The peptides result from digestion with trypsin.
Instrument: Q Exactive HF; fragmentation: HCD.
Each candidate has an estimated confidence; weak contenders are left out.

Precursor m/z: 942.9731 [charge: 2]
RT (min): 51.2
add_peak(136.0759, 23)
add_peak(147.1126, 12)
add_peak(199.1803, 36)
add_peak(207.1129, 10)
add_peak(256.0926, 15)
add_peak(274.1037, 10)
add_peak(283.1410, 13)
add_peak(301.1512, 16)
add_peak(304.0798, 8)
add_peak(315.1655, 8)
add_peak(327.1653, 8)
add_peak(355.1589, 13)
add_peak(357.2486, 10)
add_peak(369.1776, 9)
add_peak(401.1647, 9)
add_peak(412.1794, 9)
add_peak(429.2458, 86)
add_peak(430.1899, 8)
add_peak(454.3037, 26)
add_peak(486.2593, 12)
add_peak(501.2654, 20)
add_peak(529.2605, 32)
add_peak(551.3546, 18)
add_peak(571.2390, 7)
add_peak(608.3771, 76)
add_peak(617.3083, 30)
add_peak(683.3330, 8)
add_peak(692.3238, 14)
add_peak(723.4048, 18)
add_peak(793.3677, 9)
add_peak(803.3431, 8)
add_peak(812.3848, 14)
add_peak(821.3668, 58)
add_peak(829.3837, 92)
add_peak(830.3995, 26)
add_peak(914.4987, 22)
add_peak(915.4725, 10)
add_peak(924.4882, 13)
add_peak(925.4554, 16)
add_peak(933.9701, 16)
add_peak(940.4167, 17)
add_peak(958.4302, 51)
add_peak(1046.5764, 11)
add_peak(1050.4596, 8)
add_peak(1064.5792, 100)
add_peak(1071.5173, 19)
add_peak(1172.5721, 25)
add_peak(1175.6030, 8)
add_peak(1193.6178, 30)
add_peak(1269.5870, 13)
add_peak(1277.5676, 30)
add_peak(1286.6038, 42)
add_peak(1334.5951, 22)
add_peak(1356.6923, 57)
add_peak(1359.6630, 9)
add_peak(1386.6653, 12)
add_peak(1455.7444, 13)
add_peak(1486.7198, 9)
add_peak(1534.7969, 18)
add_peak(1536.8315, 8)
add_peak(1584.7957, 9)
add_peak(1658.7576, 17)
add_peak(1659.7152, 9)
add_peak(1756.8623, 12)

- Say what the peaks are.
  {"147.1126": "y1", "357.2486": "y3", "454.3037": "y4", "551.3546": "y5", "608.3771": "y6", "723.4048": "y7", "1064.5792": "y10", "1193.6178": "y11", "1356.6923": "y12", "1455.7444": "y13", "1584.7957": "y14", "1756.8623": "y16", "301.1512": "b3", "430.1899": "b4", "529.2605": "b5", "692.3238": "b6", "821.3668": "b7", "1277.5676": "b11", "1334.5951": "b12", "1046.5764": "y10-H2O", "1175.6030": "y11-H2O", "283.1410": "b3-H2O", "412.1794": "b4-H2O", "501.2654": "a5", "793.3677": "a7", "933.9701": "precursor-H2O++", "401.1647": "internal-GDEV", "136.0759": "immonium Y"}

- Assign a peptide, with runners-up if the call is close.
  {"KGDEVYEPMIDGPPPLK": "99%"}